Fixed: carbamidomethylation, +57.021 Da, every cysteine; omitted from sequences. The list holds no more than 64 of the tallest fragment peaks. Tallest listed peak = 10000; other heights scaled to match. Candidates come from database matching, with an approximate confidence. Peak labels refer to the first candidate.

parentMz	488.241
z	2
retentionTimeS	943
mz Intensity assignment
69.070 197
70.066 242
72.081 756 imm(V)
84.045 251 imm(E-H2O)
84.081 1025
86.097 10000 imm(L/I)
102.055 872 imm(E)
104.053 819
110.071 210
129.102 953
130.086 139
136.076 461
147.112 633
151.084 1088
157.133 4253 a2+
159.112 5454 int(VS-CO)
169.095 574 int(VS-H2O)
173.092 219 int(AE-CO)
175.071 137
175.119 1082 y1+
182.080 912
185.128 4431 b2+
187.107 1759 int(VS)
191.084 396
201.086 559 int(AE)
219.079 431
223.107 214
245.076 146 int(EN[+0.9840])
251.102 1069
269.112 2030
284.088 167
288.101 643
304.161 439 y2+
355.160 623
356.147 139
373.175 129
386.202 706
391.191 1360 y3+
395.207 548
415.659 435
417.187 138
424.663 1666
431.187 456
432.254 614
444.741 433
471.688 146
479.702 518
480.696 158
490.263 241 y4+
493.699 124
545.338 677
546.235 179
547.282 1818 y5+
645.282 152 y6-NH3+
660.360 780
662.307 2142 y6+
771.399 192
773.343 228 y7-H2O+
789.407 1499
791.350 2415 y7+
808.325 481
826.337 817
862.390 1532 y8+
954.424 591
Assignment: IAEN[+0.9840]GVSER 0.99
Elemental formula: C39H66N12O17; Monoisotopic mass: 974.4669 Da; Explained intensity: 63%; Backbone bonds with an ion: 8 of 8; Species: Homo sapiens; Neutral mass: 974.467 Da

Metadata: The sample under study is from Homo sapiens. Sample details: strain: K562; treatment: none (nuclear proteome); extract: nuclear extract, FASP digest; method: label-free, SAX fractionation; fraction: SAX pH 8. Enzyme: trypsin. Ions fragmented via HCD.